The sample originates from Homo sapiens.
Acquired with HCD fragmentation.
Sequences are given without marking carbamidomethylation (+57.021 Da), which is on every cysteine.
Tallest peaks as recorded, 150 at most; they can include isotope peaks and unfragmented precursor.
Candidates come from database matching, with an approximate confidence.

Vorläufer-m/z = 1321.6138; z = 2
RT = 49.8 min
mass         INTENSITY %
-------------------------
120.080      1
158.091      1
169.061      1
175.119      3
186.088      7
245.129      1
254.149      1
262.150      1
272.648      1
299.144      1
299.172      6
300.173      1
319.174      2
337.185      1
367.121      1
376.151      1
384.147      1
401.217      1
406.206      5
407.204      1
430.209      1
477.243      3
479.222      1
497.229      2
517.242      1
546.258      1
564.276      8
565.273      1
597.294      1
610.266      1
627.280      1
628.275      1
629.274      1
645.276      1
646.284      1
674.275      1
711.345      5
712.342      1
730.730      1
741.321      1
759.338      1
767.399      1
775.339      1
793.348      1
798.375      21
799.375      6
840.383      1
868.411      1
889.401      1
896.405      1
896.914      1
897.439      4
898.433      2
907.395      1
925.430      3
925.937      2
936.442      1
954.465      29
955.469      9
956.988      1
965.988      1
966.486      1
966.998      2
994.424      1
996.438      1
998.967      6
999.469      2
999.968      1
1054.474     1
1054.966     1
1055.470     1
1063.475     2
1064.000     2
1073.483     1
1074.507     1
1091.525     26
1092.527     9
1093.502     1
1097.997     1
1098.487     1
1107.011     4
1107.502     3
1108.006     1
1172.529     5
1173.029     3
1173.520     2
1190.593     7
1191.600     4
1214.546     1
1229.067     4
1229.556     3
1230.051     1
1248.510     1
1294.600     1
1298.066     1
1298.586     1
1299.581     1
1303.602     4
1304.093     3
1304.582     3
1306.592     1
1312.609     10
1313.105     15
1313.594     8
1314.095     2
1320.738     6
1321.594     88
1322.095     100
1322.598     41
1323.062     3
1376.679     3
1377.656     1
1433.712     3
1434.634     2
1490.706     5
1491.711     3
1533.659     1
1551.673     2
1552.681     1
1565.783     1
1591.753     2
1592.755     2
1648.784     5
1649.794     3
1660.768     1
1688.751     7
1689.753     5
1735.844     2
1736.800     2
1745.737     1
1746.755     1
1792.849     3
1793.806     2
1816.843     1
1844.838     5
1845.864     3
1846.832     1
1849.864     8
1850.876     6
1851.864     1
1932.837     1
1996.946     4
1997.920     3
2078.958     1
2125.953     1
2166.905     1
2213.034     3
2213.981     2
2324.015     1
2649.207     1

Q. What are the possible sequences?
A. GQLMSEFGGSGTGGWVHGVSFSASGSR (confidence 0.99)

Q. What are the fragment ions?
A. 175.119 [y1], 262.150 [y2], 319.174 [y3], 406.206 [y4], 477.243 [y5], 564.276 [y6], 711.345 [y7], 798.375 [y8], 897.439 [y9], 954.465 [y10], 1091.525 [y11], 1190.593 [y12], 1376.679 [y13], 1433.712 [y14], 1490.706 [y15], 1591.753 [y16], 1648.784 [y17], 1735.844 [y18], 868.411 [y18^2], 1792.849 [y19], 896.914 [y19^2], 1849.864 [y20], 925.430 [y20^2], 1996.946 [y21], 998.967 [y21^2], 2125.953 [y22], 1063.475 [y22^2], 2213.034 [y23], 1107.011 [y23^2], 1172.529 [y24^2], 1229.067 [y25^2], 186.088 [b2], 299.172 [b3], 430.209 [b4], 517.242 [b5], 646.284 [b6], 793.348 [b7], 907.395 [b9], 994.424 [b10], 1551.673 [b16], 1688.751 [b17], 1745.737 [b18], 1844.838 [b19], 2078.958 [b21], 2324.015 [b24], 245.129 [y2-NH3], 546.258 [y6-H2O], 936.442 [y10-H2O], 1074.507 [y11-NH3], 1054.474 [y22-H2O^2], 1097.997 [y23-H2O^2], 169.061 [b2-NH3], 628.275 [b6-H2O], 775.339 [b7-H2O], 889.401 [b9-H2O], 1248.510 [b14-H2O], 1434.634 [b15-H2O], 1533.659 [b16-H2O], 158.091 [a2], 1816.843 [a19], 1312.609 [precursor-H2O^2], 120.080 [imm. F], 300.173 [b3 M+1], 629.274 [b6-H2O M+1], 712.342 [y7 M+1], 799.375 [y8 M+1], 925.937 [y20^2 M+1], 955.469 [y10 M+1], 999.469 [y21^2 M+1], 999.968 [y21^2 M+2], 1054.966 [y22-H2O^2 M+1], 1055.470 [y22-H2O^2 M+2], 1092.527 [y11 M+1], 1173.029 [y24^2 M+1], 1191.600 [y12 M+1], 1313.105 [precursor-H2O^2 M+1], 1491.711 [y15 M+1], 1552.681 [b16 M+1], 1592.755 [y16 M+1], 1649.794 [y17 M+1], 1689.753 [b17 M+1], 1850.876 [y20 M+1], 1851.864 [y20 M+2]

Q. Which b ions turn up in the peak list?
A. b2, b3, b4, b5, b6, b7, b9, b10, b16, b17, b18, b19, b21 and b24.

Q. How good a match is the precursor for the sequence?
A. The calculated m/z equals 1321.6063; accordingly, the error equals +5.7 ppm.